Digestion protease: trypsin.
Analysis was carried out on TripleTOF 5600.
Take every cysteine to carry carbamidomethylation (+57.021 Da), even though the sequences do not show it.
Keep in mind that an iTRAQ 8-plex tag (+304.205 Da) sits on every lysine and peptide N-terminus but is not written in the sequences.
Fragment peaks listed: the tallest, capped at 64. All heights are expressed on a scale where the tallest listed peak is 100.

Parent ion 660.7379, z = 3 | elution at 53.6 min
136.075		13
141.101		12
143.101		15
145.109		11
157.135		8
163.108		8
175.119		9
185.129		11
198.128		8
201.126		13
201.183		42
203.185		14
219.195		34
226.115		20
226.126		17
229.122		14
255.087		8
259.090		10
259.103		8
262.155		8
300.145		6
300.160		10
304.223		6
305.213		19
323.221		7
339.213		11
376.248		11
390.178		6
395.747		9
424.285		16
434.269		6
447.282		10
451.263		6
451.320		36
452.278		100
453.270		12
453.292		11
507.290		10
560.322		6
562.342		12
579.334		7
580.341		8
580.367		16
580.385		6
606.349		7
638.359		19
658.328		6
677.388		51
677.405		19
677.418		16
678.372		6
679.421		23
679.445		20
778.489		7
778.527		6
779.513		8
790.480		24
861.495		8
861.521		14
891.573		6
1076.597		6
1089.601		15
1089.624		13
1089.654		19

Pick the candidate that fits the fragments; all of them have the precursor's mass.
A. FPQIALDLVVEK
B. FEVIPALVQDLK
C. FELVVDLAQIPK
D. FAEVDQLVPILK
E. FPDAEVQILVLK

A fits best.

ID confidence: confident
Explained peaks: 305.213 [whole tag] | 424.285 [a1] | 451.320 [y1] | 452.278 [b1] | 562.342 [y2-H2O] | 580.367 [y2] | 677.388 [b3] | 679.421 [y3] | 778.489 [y4] | 790.480 [b4] | 861.521 [b5] | 891.573 [y5] | 1089.624 [b7]